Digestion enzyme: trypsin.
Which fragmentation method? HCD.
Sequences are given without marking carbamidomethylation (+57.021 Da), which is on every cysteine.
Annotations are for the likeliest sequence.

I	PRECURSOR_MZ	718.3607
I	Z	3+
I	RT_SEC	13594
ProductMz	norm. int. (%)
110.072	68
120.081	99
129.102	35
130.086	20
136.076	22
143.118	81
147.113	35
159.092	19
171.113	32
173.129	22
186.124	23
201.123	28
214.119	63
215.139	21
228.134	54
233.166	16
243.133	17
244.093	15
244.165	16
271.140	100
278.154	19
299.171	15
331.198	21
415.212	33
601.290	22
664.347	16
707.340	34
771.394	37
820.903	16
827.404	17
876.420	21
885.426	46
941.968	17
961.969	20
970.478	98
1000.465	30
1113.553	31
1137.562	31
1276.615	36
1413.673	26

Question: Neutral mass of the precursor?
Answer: It comes to 2152.060 Da, via (m/z − 1.00728) × 3.

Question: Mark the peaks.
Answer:
y1 +K 147.113
y2 +M 278.154
y3 +H 415.212
y4 +W 601.290
y6 +GL 771.394
y8 +ND 1000.465
y9 +L 1113.553
y10 +Y 1276.615
y11 +H 1413.673
y11^2+ 707.340
y13^2+ +NI 820.903
y14^2+ +E 885.426
y15^2+ +I 941.968
y16^2+ +G 970.478
b2 +[+43.0058]-GI 214.119
b3 +G 271.140
y1-H2O 129.102
y1-NH3 130.086
y14-H2O^2+ 876.420
y16-NH3^2+ 961.969
a2 186.124
internal IG-CO 143.118
internal IG 171.113
internal IE-CO 215.139
internal NI 228.134
internal IE 243.133
internal EN 244.093
imm(H) 110.072
imm(Y) 136.076
imm(W) 159.092

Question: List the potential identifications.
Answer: [+43.0058]-GIGIENIHYLNDGLWHMK - 0.99

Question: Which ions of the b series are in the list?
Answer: b2 and b3.

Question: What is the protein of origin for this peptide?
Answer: Malignant T-cell-amplified sequence 1 (MCTS1, Q9ULC4), residues 161 to 178 (not unique: other genes encoding it, 1).

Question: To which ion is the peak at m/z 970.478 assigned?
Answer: You are looking at y16^2+ at m/z 970.478, which corresponds to the last 16 residues (GIENIHYLNDGLWHMK), charge 2+.

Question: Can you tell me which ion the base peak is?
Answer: The peak at m/z 271.140 is the ion b3, which here means the first 3 residues (GIG), charge 1+.